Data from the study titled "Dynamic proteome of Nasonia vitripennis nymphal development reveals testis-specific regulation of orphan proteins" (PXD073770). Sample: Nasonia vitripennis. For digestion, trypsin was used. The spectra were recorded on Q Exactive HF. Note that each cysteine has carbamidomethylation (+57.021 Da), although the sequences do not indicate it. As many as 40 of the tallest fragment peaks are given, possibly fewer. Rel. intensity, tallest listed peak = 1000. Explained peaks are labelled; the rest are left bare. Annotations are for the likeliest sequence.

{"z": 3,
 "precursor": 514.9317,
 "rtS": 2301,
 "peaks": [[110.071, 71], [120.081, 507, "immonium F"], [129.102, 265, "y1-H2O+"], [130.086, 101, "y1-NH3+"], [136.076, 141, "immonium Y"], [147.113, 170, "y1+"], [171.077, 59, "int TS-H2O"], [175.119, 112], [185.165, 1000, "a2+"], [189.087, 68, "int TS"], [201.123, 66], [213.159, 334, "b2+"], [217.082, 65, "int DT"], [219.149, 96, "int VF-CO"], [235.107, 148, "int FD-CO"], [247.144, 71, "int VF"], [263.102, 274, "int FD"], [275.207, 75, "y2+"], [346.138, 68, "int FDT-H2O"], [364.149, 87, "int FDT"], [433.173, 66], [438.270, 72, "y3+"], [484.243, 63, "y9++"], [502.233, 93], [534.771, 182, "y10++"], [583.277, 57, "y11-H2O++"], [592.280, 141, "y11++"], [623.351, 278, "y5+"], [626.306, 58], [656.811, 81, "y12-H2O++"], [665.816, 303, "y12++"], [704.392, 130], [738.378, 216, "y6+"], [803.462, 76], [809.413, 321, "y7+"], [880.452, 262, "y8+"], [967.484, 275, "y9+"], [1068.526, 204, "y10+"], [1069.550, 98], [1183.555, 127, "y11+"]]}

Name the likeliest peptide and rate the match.
IVFDTSAADGQYKK
Match confidence: confident, 99%

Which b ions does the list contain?
b2.

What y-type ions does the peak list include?
y1, y2, y3, y5, y6, y7, y8, y9, y10, y11 and y12.

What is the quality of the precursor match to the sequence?
Using the theoretical m/z of 514.9315, one obtains an error of +0.5 ppm.

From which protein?
GDP-L-fucose synthase (100116222, A0A7M7G2V0), residues 269 to 282.